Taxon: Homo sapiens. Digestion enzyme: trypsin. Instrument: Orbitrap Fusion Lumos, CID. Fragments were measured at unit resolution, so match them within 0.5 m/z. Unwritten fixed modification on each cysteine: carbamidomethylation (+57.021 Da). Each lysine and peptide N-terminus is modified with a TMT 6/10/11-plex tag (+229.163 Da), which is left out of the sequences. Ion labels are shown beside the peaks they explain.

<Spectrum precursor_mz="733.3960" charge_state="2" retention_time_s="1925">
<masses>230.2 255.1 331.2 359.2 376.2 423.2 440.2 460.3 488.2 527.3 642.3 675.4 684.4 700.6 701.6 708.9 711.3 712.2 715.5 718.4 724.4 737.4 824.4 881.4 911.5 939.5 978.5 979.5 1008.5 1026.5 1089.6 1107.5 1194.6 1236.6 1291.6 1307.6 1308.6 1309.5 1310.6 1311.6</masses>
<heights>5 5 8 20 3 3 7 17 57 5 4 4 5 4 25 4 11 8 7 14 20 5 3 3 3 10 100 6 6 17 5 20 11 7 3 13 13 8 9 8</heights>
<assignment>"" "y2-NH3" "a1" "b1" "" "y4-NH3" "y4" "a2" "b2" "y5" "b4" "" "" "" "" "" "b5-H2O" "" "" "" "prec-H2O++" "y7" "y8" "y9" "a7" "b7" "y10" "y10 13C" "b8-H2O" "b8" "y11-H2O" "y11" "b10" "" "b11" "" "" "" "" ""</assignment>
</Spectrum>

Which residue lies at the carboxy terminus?
Arginine, i.e. R.

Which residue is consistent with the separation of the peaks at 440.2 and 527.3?
It works out to 87.1, which fits serine (S) (residue mass 87.0).

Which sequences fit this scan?
  EEPGSPLSPAPR - very high, 99%

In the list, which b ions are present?
b1, b2, b4, b7, b8, b10 and b11.

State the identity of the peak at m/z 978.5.
m/z 978.5: y10, the last 10 residues (PGSPLSPAPR), charge 1+.

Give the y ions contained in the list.
y4, y5, y7, y8, y9, y10 and y11.